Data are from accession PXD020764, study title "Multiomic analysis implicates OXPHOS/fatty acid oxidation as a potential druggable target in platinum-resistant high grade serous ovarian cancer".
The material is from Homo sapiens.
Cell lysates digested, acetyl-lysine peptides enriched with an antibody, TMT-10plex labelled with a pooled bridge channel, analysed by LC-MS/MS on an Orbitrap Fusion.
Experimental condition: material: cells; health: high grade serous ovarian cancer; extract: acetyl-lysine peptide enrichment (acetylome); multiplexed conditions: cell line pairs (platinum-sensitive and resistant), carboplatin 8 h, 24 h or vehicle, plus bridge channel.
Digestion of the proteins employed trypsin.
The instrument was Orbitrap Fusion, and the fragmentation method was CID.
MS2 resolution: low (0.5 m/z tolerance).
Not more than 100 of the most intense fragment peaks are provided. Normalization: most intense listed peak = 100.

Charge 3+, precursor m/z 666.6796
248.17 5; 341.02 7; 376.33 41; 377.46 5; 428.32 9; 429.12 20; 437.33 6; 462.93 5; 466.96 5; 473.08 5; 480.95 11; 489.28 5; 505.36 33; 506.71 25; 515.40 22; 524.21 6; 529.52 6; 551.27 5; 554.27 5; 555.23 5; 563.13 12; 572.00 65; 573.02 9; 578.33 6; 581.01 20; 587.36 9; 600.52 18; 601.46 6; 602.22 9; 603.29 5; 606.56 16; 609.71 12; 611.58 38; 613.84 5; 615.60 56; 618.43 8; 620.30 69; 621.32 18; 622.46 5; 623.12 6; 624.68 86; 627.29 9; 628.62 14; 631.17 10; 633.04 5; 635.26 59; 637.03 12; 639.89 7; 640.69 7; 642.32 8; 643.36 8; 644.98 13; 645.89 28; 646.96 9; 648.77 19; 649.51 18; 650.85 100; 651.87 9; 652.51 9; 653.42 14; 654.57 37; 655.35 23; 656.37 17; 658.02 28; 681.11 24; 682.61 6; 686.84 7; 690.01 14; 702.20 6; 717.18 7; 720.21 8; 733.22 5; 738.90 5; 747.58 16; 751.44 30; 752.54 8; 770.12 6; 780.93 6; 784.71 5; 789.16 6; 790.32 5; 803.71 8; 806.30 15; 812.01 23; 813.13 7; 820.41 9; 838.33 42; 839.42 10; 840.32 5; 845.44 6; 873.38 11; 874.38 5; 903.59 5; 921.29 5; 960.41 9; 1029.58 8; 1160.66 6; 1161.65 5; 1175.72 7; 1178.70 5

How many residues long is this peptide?
The peptide is 13 residues long.

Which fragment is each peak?
376.33 (y1) | 377.46 (y1 M+1) | 437.33 (b5(2+)) | 480.95 (b6(2+)) | 505.36 (y2) | 515.40 (b7-H2O(2+)) | 572.00 (b8-H2O(2+)) | 581.01 (b8(2+)) | 600.52 (b3) | 601.46 (b3 M+1) | 615.60 (b9-H2O(2+)) | 620.30 (y3) | 621.32 (y3 M+1) | 624.68 (b9(2+)) | 681.11 (b10-H2O(2+)) | 690.01 (b10(2+)) | 747.58 (b11(2+)) | 751.44 (y4) | 752.54 (y4 M+1) | 820.41 (y12(2+) or y5-H2O) | 838.33 (y5) | 839.42 (y5 M+1) | 873.38 (b5) | 874.38 (b5 M+1) | 960.41 (b6) | 1029.58 (b7-H2O) | 1160.66 (b8) | 1161.65 (b8 M+1)

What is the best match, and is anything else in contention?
{"(+229.16)-EK(+42.01)ASWSSLSMDEK(+229.16)": "very strong"}

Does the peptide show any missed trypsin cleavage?
No.

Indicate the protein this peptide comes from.
Cytochrome c oxidase subunit 4 isoform 1, mitochondrial (COX4I1, P13073), residues 66 to 78.

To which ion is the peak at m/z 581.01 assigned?
Assignment for m/z 581.01: b8(2+), i.e. the first 8 residues (EKASWSSL), charge 2+.

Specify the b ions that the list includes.
b3, b5, b6, b8, b9, b10 and b11.